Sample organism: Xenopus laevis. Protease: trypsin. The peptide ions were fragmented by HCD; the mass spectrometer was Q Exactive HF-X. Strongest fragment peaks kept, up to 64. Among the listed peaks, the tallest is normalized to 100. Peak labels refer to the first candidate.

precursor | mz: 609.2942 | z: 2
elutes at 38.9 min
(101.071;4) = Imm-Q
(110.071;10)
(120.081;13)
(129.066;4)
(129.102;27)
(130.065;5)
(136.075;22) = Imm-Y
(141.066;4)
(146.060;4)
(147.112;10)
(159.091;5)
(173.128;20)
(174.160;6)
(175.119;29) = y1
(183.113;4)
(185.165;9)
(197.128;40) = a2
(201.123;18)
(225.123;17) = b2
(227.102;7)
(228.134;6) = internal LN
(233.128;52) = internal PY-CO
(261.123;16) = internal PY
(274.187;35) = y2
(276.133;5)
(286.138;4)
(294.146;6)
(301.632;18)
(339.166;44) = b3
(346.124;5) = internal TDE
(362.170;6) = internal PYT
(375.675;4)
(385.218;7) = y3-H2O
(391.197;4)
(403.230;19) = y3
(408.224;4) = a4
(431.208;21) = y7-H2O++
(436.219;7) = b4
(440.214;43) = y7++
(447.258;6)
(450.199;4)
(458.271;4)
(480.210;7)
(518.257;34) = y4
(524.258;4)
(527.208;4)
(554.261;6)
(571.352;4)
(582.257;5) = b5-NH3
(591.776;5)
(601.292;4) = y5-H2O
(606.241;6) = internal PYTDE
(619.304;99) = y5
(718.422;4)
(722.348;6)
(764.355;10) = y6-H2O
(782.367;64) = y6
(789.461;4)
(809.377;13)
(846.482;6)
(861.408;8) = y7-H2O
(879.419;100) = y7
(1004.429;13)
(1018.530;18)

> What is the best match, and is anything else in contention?
(pyro)-QLNPYTDEVR (99%)